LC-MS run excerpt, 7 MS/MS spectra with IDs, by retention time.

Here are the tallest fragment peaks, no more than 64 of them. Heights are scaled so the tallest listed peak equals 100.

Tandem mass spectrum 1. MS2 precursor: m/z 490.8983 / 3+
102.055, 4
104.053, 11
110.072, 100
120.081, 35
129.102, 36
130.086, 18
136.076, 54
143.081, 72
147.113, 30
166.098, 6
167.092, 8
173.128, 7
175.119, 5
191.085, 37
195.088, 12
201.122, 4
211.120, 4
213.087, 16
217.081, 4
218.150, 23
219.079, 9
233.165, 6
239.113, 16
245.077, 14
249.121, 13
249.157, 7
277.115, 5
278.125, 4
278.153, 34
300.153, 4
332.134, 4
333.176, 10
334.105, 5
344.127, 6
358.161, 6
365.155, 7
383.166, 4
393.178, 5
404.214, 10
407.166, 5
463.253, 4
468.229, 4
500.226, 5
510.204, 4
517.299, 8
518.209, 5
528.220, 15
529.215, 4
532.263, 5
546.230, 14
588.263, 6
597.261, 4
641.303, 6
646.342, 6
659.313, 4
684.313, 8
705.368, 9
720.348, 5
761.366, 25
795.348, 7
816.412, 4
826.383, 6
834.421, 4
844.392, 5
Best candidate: HTGSYLQGHPDMK
Confidence: 0.99
Next best: nothing close
Theoretical neutral mass: 1469.6721 Da
Mass error: +0.6 ppm
Bond coverage: 9 of 12
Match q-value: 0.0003
Fragment assignments:
102.055, 4 none
104.053, 11 immonium M
110.072, 100 immonium H
120.081, 35 none
129.102, 36 y1-H2O
130.086, 18 y1-NH3
136.076, 54 immonium Y
143.081, 72 none
147.113, 30 y1
166.098, 6 none
167.092, 8 internal-GH-CO
173.128, 7 none
175.119, 5 none
191.085, 37 none
195.088, 12 internal-GH
201.122, 4 none
211.120, 4 a2
213.087, 16 internal-PD
217.081, 4 none
218.150, 23 none
219.079, 9 none
233.165, 6 none
239.113, 16 b2
245.077, 14 none
249.121, 13 none
249.157, 7 none
277.115, 5 none
278.125, 4 b3-H2O
278.153, 34 y2
300.153, 4 none
332.134, 4 none
333.176, 10 none
334.105, 5 none
344.127, 6 internal-PDM
358.161, 6 none
365.155, 7 b4-H2O
383.166, 4 b4
393.178, 5 y3
404.214, 10 none
407.166, 5 internal-GHPD
463.253, 4 none
468.229, 4 none
500.226, 5 none
510.204, 4 none
517.299, 8 none
518.209, 5 none
528.220, 15 b5-H2O
529.215, 4 none
532.263, 5 none
546.230, 14 b5
588.263, 6 b11-H2O++
597.261, 4 b11++
641.303, 6 b6-H2O
646.342, 6 none
659.313, 4 b6
684.313, 8 y6
705.368, 9 none
720.348, 5 none
761.366, 25 none
795.348, 7 y7-NH3
816.412, 4 none
826.383, 6 b8-H2O
834.421, 4 none
844.392, 5 b8

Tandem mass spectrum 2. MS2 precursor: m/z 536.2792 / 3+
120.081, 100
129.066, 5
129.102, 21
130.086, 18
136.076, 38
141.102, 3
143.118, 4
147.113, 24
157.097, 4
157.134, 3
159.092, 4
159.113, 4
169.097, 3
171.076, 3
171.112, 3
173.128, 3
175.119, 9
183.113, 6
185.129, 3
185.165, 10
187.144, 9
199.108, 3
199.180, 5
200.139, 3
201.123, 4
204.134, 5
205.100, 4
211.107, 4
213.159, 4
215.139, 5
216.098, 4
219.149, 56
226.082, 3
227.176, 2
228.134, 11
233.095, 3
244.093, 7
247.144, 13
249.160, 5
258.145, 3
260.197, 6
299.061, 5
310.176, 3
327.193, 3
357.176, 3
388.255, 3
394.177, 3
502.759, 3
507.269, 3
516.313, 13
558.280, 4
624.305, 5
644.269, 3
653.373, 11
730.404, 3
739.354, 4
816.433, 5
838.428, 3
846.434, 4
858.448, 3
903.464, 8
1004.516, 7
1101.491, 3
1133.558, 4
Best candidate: FVLNETSYHGAGAIK
Confidence: 0.99
Next best: nothing close
Theoretical neutral mass: 1605.8151 Da
Mass error: +0.4 ppm
Bond coverage: 11 of 14
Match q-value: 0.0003
Fragment assignments:
120.081, 100 immonium F
129.066, 5 internal-GA
129.102, 21 y1-H2O
130.086, 18 y1-NH3
136.076, 38 immonium Y
141.102, 3 none
143.118, 4 none
147.113, 24 y1
157.097, 4 none
157.134, 3 internal-AI-CO
159.092, 4 none
159.113, 4 none
169.097, 3 none
171.076, 3 none
171.112, 3 none
173.128, 3 none
175.119, 9 none
183.113, 6 none
185.129, 3 internal-AI
185.165, 10 internal-VL-CO
187.144, 9 none
199.108, 3 none
199.180, 5 none
200.139, 3 internal-LN-CO
201.123, 4 none
204.134, 5 none
205.100, 4 none
211.107, 4 none
213.159, 4 internal-VL
215.139, 5 none
216.098, 4 internal-NE-CO
219.149, 56 a2
226.082, 3 internal-NE-H2O
227.176, 2 none
228.134, 11 internal-LN
233.095, 3 none
244.093, 7 internal-NE
247.144, 13 b2
249.160, 5 none
258.145, 3 none
260.197, 6 y2
299.061, 5 none
310.176, 3 none
327.193, 3 y7++
357.176, 3 internal-LNE
388.255, 3 y4
394.177, 3 none
502.759, 3 y10++
507.269, 3 none
516.313, 13 y6
558.280, 4 y11-H2O++
624.305, 5 y12++
644.269, 3 none
653.373, 11 y7
730.404, 3 none
739.354, 4 none
816.433, 5 y8
838.428, 3 none
846.434, 4 none
858.448, 3 none
903.464, 8 y9
1004.516, 7 y10
1101.491, 3 none
1133.558, 4 y11

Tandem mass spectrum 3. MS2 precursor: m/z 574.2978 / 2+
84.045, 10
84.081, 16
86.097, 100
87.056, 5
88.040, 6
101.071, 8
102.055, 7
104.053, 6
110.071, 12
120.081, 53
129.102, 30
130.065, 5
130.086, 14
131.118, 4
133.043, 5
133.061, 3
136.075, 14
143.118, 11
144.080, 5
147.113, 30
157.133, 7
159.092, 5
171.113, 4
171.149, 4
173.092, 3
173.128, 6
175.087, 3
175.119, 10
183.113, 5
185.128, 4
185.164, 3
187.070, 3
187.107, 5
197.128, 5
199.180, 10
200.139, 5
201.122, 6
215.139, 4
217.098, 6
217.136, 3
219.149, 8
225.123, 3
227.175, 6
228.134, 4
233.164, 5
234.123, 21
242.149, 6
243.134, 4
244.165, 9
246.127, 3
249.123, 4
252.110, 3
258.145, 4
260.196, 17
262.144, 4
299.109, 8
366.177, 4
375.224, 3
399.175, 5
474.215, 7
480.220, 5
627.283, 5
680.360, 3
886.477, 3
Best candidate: NFFNHIDIK
Confidence: 0.95
Next best: nothing close
Theoretical neutral mass: 1146.5822 Da
Mass error: -1.0 ppm
Bond coverage: 4 of 8
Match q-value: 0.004
Fragment assignments:
84.045, 10 none
84.081, 16 immonium K-NH3
86.097, 100 immonium L/I
87.056, 5 a1
88.040, 6 immonium D
101.071, 8 none
102.055, 7 none
104.053, 6 none
110.071, 12 immonium H
120.081, 53 immonium F
129.102, 30 y1-H2O
130.065, 5 none
130.086, 14 y1-NH3
131.118, 4 none
133.043, 5 none
133.061, 3 none
136.075, 14 none
143.118, 11 none
144.080, 5 none
147.113, 30 y1
157.133, 7 none
159.092, 5 none
171.113, 4 none
171.149, 4 none
173.092, 3 none
173.128, 6 none
175.087, 3 none
175.119, 10 none
183.113, 5 none
185.128, 4 none
185.164, 3 none
187.070, 3 none
187.107, 5 none
197.128, 5 none
199.180, 10 none
200.139, 5 none
201.122, 6 none
215.139, 4 none
217.098, 6 none
217.136, 3 none
219.149, 8 none
225.123, 3 none
227.175, 6 none
228.134, 4 none
233.164, 5 none
234.123, 21 a2
242.149, 6 none
243.134, 4 none
244.165, 9 none
246.127, 3 none
249.123, 4 none
252.110, 3 internal-NH
258.145, 4 none
260.196, 17 y2
262.144, 4 none
299.109, 8 none
366.177, 4 internal-HID
375.224, 3 y3
399.175, 5 internal-FNH
474.215, 7 none
480.220, 5 internal-NHID
627.283, 5 none
680.360, 3 none
886.477, 3 y7

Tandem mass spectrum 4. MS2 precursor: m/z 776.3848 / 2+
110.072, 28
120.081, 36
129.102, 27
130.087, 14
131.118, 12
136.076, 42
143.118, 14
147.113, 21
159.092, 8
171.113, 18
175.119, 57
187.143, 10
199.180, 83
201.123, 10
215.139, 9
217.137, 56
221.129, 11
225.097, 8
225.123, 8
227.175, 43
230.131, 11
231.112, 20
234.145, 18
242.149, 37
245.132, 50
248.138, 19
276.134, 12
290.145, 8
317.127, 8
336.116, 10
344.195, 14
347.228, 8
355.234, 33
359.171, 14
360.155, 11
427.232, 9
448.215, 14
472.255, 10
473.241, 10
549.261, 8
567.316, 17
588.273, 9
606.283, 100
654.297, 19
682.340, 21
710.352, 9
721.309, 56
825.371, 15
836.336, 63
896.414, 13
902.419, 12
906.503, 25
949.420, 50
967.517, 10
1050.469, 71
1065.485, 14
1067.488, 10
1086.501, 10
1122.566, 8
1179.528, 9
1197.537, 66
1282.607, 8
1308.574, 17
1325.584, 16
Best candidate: LLQFTLDDGTGTDR
Confidence: 0.99
Next best: nothing close
Theoretical neutral mass: 1550.7577 Da
Mass error: -1.7 ppm
Bond coverage: 11 of 13
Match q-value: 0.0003
Fragment assignments:
110.072, 28 none
120.081, 36 immonium F
129.102, 27 none
130.087, 14 none
131.118, 12 none
136.076, 42 none
143.118, 14 none
147.113, 21 none
159.092, 8 none
171.113, 18 none
175.119, 57 y1
187.143, 10 internal-TL-CO
199.180, 83 a2
201.123, 10 none
215.139, 9 internal-TL
217.137, 56 none
221.129, 11 none
225.097, 8 none
225.123, 8 none
227.175, 43 b2
230.131, 11 none
231.112, 20 none
234.145, 18 none
242.149, 37 internal-LQ
245.132, 50 none
248.138, 19 internal-QF-CO
276.134, 12 internal-QF
290.145, 8 y2
317.127, 8 none
336.116, 10 none
344.195, 14 none
347.228, 8 none
355.234, 33 b3
359.171, 14 none
360.155, 11 none
427.232, 9 none
448.215, 14 y4
472.255, 10 none
473.241, 10 none
549.261, 8 y5
567.316, 17 none
588.273, 9 y6-H2O
606.283, 100 y6
654.297, 19 y12-H2O++
682.340, 21 none
710.352, 9 none
721.309, 56 y7
825.371, 15 none
836.336, 63 y8
896.414, 13 none
902.419, 12 none
906.503, 25 none
949.420, 50 y9
967.517, 10 none
1050.469, 71 y10
1065.485, 14 none
1067.488, 10 none
1086.501, 10 none
1122.566, 8 none
1179.528, 9 y11-H2O
1197.537, 66 y11
1282.607, 8 none
1308.574, 17 y12-NH3
1325.584, 16 y12

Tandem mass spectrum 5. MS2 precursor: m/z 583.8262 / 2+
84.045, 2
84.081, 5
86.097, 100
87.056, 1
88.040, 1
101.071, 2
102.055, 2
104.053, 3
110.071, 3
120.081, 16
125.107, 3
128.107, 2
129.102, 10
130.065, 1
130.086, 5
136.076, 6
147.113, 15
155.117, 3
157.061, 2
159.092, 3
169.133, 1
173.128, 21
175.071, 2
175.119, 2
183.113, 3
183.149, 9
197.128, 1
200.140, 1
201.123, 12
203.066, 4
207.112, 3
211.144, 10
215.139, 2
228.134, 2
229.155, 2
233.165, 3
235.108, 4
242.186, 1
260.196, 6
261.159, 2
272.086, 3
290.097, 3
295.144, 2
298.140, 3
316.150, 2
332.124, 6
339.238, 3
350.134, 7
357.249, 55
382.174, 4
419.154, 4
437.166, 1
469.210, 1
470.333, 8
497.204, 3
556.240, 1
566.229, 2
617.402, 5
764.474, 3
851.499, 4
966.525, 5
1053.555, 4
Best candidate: LSDSFFLPLK
Confidence: 0.99
Next best: nothing close
Theoretical neutral mass: 1165.6383 Da
Mass error: -0.4 ppm
Bond coverage: 9 of 9
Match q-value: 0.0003
Fragment assignments:
84.045, 2 none
84.081, 5 immonium K-NH3
86.097, 100 immonium L/I
87.056, 1 none
88.040, 1 immonium D
101.071, 2 none
102.055, 2 none
104.053, 3 none
110.071, 3 none
120.081, 16 immonium F
125.107, 3 none
128.107, 2 none
129.102, 10 y1-H2O
130.065, 1 none
130.086, 5 y1-NH3
136.076, 6 none
147.113, 15 y1
155.117, 3 none
157.061, 2 none
159.092, 3 none
169.133, 1 none
173.128, 21 a2
175.071, 2 internal-SD-CO
175.119, 2 none
183.113, 3 b2-H2O
183.149, 9 internal-LP-CO
197.128, 1 none
200.140, 1 none
201.123, 12 b2
203.066, 4 internal-SD
207.112, 3 internal-SF-CO
211.144, 10 internal-LP
215.139, 2 none
228.134, 2 none
229.155, 2 none
233.165, 3 internal-FL-CO
235.108, 4 internal-SF
242.186, 1 y2-H2O
260.196, 6 y2
261.159, 2 internal-FL
272.086, 3 internal-SDS-H2O
290.097, 3 internal-SDS
295.144, 2 internal-FF
298.140, 3 b3-H2O
316.150, 2 b3
332.124, 6 internal-DSF-H2O
339.238, 3 y3-H2O
350.134, 7 internal-DSF
357.249, 55 y3
382.174, 4 internal-SFF
419.154, 4 none
437.166, 1 internal-SDSF
469.210, 1 none
470.333, 8 y4
497.204, 3 internal-DSFF
556.240, 1 none
566.229, 2 none
617.402, 5 y5
764.474, 3 y6
851.499, 4 y7
966.525, 5 y8
1053.555, 4 y9

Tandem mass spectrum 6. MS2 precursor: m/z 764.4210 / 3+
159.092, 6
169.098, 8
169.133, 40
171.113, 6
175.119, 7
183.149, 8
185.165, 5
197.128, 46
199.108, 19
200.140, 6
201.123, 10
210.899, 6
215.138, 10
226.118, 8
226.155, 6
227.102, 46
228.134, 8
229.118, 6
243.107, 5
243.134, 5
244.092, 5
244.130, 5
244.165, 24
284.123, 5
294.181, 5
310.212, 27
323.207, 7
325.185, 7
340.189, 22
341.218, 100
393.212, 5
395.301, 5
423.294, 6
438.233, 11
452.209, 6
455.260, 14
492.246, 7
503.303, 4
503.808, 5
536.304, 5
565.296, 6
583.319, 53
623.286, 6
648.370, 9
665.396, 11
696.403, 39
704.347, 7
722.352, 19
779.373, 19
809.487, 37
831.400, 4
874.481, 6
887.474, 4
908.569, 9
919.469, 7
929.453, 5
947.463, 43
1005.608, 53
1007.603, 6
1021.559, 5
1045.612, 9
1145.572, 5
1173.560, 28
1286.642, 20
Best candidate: KTFDMVGPAPELPVILGANPPK
Confidence: 0.99
Next best: nothing close
Theoretical neutral mass: 2290.2395 Da
Mass error: +0.7 ppm
Bond coverage: 13 of 21
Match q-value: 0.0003
Fragment assignments:
159.092, 6 none
169.098, 8 internal-PA
169.133, 40 internal-PV-CO
171.113, 6 y3++
175.119, 7 none
183.149, 8 none
185.165, 5 none
197.128, 46 internal-PV
199.108, 19 internal-PE-CO
200.140, 6 none
201.123, 10 none
210.899, 6 none
215.138, 10 internal-EL-CO
226.118, 8 internal-GPA
226.155, 6 y2-H2O
227.102, 46 internal-PE
228.134, 8 y4++
229.118, 6 none
243.107, 5 internal-GAN
243.134, 5 internal-EL
244.092, 5 none
244.130, 5 none
244.165, 24 y2
284.123, 5 none
294.181, 5 none
310.212, 27 internal-LPV
323.207, 7 y3-H2O
325.185, 7 internal-VGPA
340.189, 22 y7-NH3++
341.218, 100 y3
393.212, 5 none
395.301, 5 none
423.294, 6 internal-LPVI
438.233, 11 y4-NH3
452.209, 6 none
455.260, 14 y4
492.246, 7 b4
503.303, 4 y10++
503.808, 5 y10++ isotope
536.304, 5 internal-PELPV
565.296, 6 none
583.319, 53 y6
623.286, 6 b5
648.370, 9 none
665.396, 11 none
696.403, 39 y7
704.347, 7 b6-H2O
722.352, 19 b6
779.373, 19 b7
809.487, 37 y8
831.400, 4 none
874.481, 6 b17-H2O++
887.474, 4 none
908.569, 9 none
919.469, 7 a9
929.453, 5 b9-H2O
947.463, 43 b9
1005.608, 53 y10
1007.603, 6 none
1021.559, 5 none
1045.612, 9 none
1145.572, 5 none
1173.560, 28 b11
1286.642, 20 b12

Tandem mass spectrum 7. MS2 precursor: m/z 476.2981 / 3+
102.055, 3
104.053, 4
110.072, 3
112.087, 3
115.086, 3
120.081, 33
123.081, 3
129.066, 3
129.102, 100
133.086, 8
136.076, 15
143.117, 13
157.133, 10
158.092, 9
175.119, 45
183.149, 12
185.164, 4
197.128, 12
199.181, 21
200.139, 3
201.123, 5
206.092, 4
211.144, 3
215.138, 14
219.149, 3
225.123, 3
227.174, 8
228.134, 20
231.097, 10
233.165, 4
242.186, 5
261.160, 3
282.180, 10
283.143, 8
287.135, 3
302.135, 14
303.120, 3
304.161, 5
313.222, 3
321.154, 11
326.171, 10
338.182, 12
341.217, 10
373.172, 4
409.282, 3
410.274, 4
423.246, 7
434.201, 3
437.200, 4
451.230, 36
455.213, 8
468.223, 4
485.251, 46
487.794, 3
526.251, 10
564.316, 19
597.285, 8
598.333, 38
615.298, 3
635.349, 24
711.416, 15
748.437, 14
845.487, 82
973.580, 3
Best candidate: GGILLKPLAIFER
Confidence: 0.99
Next best: nothing close
Theoretical neutral mass: 1425.8708 Da
Mass error: +1.2 ppm
Bond coverage: 10 of 12
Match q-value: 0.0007
Fragment assignments:
102.055, 3 immonium E
104.053, 4 none
110.072, 3 none
112.087, 3 immonium R-NH3
115.086, 3 none
120.081, 33 immonium F
123.081, 3 none
129.066, 3 none
129.102, 100 none
133.086, 8 none
136.076, 15 none
143.117, 13 none
157.133, 10 none
158.092, 9 y1-NH3
175.119, 45 y1
183.149, 12 none
185.164, 4 none
197.128, 12 none
199.181, 21 none
200.139, 3 a3
201.123, 5 none
206.092, 4 none
211.144, 3 none
215.138, 14 none
219.149, 3 none
225.123, 3 none
227.174, 8 none
228.134, 20 b3
231.097, 10 none
233.165, 4 none
242.186, 5 none
261.160, 3 none
282.180, 10 internal-PLA
283.143, 8 none
287.135, 3 y2-NH3
302.135, 14 none
303.120, 3 none
304.161, 5 y2
313.222, 3 a4
321.154, 11 none
326.171, 10 none
338.182, 12 none
341.217, 10 b4
373.172, 4 none
409.282, 3 none
410.274, 4 internal-KPLA
423.246, 7 y7++
434.201, 3 y3-NH3
437.200, 4 none
451.230, 36 y3
455.213, 8 none
468.223, 4 none
485.251, 46 none
487.794, 3 none
526.251, 10 none
564.316, 19 y4
597.285, 8 none
598.333, 38 none
615.298, 3 none
635.349, 24 y5
711.416, 15 none
748.437, 14 y6
845.487, 82 y7
973.580, 3 y8
Probably mixed in: EITEAAVLLFYR [z=3] - y2 338.182, y3 485.251, y4 598.333, b6 615.298, y5 711.416

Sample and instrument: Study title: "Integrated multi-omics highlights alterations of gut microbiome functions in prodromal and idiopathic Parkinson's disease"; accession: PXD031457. The sample: organism: human gut metagenome; material: feces. Protein cleavage by trypsin. Data acquired on Q Exactive HF.